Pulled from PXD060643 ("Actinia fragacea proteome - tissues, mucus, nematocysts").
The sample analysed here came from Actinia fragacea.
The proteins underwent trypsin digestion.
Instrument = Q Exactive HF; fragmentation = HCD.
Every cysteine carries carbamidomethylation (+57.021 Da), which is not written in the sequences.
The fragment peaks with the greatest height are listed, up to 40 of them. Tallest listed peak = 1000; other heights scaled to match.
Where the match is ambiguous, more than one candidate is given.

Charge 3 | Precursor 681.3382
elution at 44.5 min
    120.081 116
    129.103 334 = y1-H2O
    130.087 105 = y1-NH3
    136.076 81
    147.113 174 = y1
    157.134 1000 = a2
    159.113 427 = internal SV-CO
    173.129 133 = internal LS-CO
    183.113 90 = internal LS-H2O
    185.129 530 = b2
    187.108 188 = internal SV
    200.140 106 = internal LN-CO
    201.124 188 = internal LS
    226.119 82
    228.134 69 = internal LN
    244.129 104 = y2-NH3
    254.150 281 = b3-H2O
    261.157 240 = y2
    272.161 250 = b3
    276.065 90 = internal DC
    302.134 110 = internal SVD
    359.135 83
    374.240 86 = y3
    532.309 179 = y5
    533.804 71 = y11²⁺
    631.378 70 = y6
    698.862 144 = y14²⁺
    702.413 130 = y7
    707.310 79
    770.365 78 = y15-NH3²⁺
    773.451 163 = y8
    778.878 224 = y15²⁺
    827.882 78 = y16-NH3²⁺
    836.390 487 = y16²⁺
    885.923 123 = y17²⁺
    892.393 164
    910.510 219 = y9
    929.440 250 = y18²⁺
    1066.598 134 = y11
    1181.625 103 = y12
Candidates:
  ALSVDCSQDGVHAAVSALNK [0.99]
Modified residues: only the fixed ones; Chemical formula: C84H140N26O31S; Theoretical neutral mass: 2040.9899 Da; Mass error: +1.4 ppm; Share of listed intensity explained: 92%; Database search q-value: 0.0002; Protein match: dCMP deaminase (LOC116286949, A0A6P8H219); Residues: 98-117; Order not shown by the fragments: A1-L2, S7-Q8, G10-V11, S16-A17